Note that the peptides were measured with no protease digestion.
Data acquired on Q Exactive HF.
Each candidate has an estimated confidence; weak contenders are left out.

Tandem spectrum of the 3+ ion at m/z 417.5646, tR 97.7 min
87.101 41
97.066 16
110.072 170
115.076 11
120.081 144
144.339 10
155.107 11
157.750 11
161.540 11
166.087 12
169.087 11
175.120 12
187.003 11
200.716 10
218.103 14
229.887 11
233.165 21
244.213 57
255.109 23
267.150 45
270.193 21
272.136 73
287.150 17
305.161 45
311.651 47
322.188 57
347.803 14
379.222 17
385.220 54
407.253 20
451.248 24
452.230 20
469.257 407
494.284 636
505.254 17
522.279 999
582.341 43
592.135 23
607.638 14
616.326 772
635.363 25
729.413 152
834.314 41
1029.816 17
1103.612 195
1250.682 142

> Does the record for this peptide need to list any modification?
No, nothing to report.

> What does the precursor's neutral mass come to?
Computed: 1249.672 Da. Method: (m/z − 1.00728) × 3.

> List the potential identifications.
DRIHIFFRF
Conf.: 99%
Could also be: none in contention

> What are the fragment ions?
Imm-H 110.072 | Imm-F 120.081 | y1 166.087 | b2-NH3 255.109 | internal RI 270.193 | b2 272.136 | y2-NH3 305.161 | y2 322.188 | y8+++ 379.222 | b3 385.220 | internal RIH 407.253 | y3-H2O 451.248 | y3-NH3 452.230 | y3 469.257 | a4 494.284 | b4-NH3 505.254 | b4 522.279 | y4 616.326 | b5 635.363 | y5 729.413 | prec 1250.682